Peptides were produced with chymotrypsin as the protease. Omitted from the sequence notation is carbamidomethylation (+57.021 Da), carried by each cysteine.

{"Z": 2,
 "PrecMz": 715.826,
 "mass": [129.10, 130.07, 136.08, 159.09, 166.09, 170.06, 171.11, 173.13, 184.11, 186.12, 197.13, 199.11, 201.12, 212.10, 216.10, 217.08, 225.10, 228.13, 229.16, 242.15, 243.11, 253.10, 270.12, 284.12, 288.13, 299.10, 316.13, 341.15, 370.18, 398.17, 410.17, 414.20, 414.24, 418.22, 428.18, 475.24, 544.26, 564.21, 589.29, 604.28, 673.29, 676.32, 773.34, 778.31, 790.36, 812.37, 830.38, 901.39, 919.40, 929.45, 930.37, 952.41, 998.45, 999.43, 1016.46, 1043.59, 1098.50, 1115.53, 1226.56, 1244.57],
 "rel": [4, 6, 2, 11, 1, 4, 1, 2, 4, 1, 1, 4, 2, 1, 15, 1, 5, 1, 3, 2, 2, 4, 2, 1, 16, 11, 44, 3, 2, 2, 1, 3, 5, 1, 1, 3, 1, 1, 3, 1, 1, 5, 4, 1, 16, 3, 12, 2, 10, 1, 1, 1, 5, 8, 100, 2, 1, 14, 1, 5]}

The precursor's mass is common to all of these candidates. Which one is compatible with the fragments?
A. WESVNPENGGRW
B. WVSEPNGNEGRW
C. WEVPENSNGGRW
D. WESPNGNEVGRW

(C)
Number of matched b and y ions: 7 for A, 3 for B, 11 for C and 5 for D.

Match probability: 99%
Annotation: 159.09 is Imm-W | 197.13 is internal VP | 288.13 is a2+ | 316.13 is b2+ | 341.15 is internal PEN | 418.22 is y3+ | 428.18 is internal PENS | 475.24 is y4+ | 589.29 is y5+ | 676.32 is y6+ | 773.34 is y7-NH3+ | 790.36 is y7+ | 901.39 is y8-H2O+ | 919.40 is y8+ | 998.45 is y9-H2O+ | 999.43 is y9-NH3+ | 1016.46 is y9+ | 1098.50 is y10-NH3+ | 1115.53 is y10+ | 1226.56 is b11+ | 1244.57 is y11+